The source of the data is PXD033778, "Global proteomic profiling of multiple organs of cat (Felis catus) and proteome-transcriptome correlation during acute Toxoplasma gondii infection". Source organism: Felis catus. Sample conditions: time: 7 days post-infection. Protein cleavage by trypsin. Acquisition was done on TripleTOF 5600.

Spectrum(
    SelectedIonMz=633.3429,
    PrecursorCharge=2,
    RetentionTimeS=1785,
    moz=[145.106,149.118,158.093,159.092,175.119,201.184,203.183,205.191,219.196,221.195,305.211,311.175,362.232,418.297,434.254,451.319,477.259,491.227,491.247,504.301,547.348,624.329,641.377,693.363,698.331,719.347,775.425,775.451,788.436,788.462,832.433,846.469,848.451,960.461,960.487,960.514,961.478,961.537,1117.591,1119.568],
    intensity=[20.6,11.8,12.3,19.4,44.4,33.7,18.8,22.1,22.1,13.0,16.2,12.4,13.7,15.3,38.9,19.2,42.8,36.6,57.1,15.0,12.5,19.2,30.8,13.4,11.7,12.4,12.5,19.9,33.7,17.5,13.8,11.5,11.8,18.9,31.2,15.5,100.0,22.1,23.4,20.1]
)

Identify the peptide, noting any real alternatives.
1) [iTRAQ8plex]-EILDAMNR, probability 95%

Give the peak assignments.
m/z 491.247: y4+
m/z 175.119: y1+
m/z 434.254: b1+
m/z 775.451: b4+
m/z 624.329: prec-H2O++
m/z 305.211: cleaved tag
m/z 832.433: y7+
m/z 547.348: b2+
m/z 719.347: y6+
m/z 158.093: y1-NH3+

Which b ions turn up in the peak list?
b1, b2 and b4.